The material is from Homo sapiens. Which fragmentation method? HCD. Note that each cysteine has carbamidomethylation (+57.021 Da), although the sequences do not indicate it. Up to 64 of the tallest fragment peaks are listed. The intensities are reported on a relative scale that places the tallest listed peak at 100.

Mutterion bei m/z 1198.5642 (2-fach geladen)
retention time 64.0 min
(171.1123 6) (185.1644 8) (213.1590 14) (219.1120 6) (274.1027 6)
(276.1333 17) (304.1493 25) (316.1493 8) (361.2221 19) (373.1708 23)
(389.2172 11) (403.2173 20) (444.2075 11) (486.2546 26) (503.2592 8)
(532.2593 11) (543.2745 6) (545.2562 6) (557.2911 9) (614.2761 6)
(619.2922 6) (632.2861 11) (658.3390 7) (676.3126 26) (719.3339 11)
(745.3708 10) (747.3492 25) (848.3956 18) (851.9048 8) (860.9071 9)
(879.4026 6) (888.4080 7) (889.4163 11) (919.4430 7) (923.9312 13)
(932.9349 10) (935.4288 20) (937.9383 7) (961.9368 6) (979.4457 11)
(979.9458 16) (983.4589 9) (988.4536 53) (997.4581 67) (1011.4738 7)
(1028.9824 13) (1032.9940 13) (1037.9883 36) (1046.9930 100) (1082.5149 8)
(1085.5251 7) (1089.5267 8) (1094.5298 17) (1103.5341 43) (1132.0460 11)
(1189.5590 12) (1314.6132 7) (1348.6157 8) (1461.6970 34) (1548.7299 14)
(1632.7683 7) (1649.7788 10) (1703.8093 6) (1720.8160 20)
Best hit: AFGINTDSLYHELSTAGSEVIGD
Estimated confidence: firm
Also possible: -
PTMs: none; Chemical formula: C104H158N26O39; Theoretical neutral mass: 2395.1179 Da; Precursor mass error: -1.7 ppm; Bond coverage: 18 of 22; Protein match: C-Jun-amino-terminal kinase-interacting protein 3 (MAPK8IP3, Q9UPT6); Residues: 374-396; Taxon: Homo sapiens; Precursor neutral mass: 2395.114 Da; Residues whose order the peaks leave open: A1-F2, T6-D7, S8-L9, H11-E12
Assignments: 171.1123 -> int. GI; 185.1644 -> int. VI-CO; 213.1590 -> int. VI; 219.1120 -> b2; 274.1027 -> int. GSE; 276.1333 -> b3; 304.1493 -> y3; 316.1493 -> int. DSL; 361.2221 -> a4; 373.1708 -> int. GSEV; 389.2172 -> b4; 403.2173 -> y4; 444.2075 -> int. INTD; 503.2592 -> b5; 532.2593 -> y5; 619.2922 -> y6; 676.3126 -> y7; 719.3339 -> b7; 747.3492 -> y8; 848.3956 -> y9; 851.9048 -> b16-H2O++; 860.9071 -> b16++; 889.4163 -> b17++; 919.4430 -> b9; 923.9312 -> b18-H2O++; 932.9349 -> b18++; 935.4288 -> y10; 988.4536 -> b19-H2O++; 997.4581 -> b19++; 1037.9883 -> b20-H2O++; 1046.9930 -> b20++; 1082.5149 -> b10; 1094.5298 -> b21-H2O++; 1103.5341 -> b21++; 1132.0460 -> b22++; 1189.5590 -> parent-H2O++; 1314.6132 -> y13; 1348.6157 -> b12; 1461.6970 -> b13; 1548.7299 -> b14; 1649.7788 -> b15; 1720.8160 -> b16